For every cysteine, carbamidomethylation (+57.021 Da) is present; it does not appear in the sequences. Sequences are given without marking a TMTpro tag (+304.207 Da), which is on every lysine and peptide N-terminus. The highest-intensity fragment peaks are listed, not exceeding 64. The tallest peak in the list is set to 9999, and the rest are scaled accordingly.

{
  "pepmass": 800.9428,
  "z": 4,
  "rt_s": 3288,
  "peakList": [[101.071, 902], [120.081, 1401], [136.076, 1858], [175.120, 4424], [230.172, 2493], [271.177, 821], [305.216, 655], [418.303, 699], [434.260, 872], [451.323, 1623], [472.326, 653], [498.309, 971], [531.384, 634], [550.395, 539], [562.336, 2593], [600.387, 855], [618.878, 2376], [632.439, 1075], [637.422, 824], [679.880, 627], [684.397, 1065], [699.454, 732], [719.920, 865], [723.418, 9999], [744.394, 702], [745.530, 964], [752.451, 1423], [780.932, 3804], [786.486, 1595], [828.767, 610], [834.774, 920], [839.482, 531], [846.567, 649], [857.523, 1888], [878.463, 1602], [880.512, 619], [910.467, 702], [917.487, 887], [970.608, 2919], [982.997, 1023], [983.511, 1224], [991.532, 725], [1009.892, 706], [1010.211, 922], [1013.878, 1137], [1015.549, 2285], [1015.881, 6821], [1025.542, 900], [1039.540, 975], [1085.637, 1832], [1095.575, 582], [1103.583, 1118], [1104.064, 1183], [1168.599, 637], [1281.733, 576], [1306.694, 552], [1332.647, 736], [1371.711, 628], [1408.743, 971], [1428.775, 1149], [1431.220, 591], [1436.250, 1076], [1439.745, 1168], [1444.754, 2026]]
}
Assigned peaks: 175.120 [y1] | 472.326 [y4] | 600.387 [y5] | 699.454 [y6] | 786.486 [y7] | 857.523 [y8] | 970.608 [y9] | 1085.637 [y10] | 723.418 [y13^2] | 780.932 [y14^2] | 917.487 [y17^2] | 982.997 [y18^2] | 1039.540 [y19^2] | 1103.583 [y20^2] | 434.260 [b1] | 498.309 [b3^2] | 562.336 [b4^2] | 618.878 [b5^2] | 684.397 [b6^2] | 719.920 [b7^2] | 878.463 [b10^2] | 834.774 [b17^3] | 910.467 [b19^3] | 271.177 [y2-NH3] | 1281.733 [y12-NH3] | 101.071 [imm Q] | 120.081 [imm F] | 305.216 [cleaved tag]
Best candidate: EKEQLMASDDFGRDLASVQALLR - firm
Calculated mass: 3199.7156 Da; Organism: Mus musculus; Neutral mass: 3199.742 Da; Residues whose order the peaks leave open: K2-E3, S8-D9, F11-R13, A20-L22

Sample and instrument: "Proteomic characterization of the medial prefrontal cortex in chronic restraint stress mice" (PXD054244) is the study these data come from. Sample organism: Mus musculus. Sample details: material: medial prefrontal cortex. Proteins were subjected to digestion with trypsin. Data acquired on Orbitrap Fusion Lumos.